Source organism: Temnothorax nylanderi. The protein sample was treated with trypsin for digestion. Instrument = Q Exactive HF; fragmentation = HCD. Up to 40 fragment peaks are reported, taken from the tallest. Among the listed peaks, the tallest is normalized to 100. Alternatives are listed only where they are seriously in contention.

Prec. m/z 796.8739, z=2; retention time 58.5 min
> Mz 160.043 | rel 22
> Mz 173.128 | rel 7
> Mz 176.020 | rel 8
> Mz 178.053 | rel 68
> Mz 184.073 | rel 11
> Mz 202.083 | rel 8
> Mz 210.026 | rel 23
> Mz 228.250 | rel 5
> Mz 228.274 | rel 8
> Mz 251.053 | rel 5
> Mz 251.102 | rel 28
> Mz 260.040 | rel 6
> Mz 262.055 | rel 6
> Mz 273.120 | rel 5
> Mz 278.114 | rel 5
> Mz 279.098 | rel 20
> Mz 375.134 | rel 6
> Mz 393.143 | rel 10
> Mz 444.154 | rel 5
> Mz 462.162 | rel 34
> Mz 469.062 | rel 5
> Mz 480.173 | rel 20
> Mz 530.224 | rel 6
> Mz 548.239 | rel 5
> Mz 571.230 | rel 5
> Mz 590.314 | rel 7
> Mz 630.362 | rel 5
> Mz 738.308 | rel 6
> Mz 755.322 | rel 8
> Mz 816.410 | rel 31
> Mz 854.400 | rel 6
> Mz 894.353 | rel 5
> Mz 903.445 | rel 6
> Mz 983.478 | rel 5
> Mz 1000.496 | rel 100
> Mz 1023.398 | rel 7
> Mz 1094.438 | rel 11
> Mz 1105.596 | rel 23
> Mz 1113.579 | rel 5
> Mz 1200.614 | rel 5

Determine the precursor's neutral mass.
(m/z − 1.00728) × 2 = 1591.733 Da.

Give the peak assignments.
590.314 y5 | 816.410 y7 +PE | 903.445 y8 +S | 1000.496 y9 +P | 1113.579 y10 +L | 1200.614 y11 +S | 279.098 b2 +DY | 393.143 b3 +N | 480.173 b4 +S | 983.478 y9-17 | 375.134 b3-18 | 462.162 b4-18 | 251.102 a2 | 184.073 internal NS-18 | 202.083 internal NS | 278.114 internal YN

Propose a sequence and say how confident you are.
DYNSLPSPETNEVK
Reliability: very strong

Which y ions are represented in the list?
y5, y7, y8, y9, y10 and y11.

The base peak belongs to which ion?
That peak, m/z 1000.496, is y9: the last 9 residues (PSPETNEVK), charge 1+.

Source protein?
UTP--glucose-1-phosphate uridylyltransferase (LOC112456698, A0A6J1Q2I8, Temnothorax curvispinosus), residues 150 to 163 (other genes whose proteins hold it: 2).